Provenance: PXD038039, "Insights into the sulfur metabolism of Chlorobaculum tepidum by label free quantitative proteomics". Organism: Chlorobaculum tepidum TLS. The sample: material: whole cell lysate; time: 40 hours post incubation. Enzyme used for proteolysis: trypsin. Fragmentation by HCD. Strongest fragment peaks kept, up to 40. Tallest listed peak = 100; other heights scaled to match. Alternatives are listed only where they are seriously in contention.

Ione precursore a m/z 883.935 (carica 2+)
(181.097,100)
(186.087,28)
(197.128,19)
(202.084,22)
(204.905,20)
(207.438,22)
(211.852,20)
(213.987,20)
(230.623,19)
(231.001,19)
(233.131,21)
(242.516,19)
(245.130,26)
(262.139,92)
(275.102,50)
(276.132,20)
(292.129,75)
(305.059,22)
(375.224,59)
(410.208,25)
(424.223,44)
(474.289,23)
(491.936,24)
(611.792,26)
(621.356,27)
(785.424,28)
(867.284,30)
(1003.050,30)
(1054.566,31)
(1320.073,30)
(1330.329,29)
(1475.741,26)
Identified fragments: [(262.139, "y2"), (375.224, "y3"), (474.289, "y4"), (621.356, "y5"), (1475.741, "y12"), (292.129, "b2"), (275.102, "b2-NH3"), (410.208, "YFV internal"), (424.223, "LYF internal")]
Suggested sequence: YQTEQGYLYFVIDK, fairly high
Modifications: none
Elemental formula: C84H119N17O25
Calculated monoisotopic mass: 1765.8563 Da
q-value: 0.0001
Neutral mass: 1765.855 Da
Order taken from the database: Y1-Q2, T3-Y9, D13-K14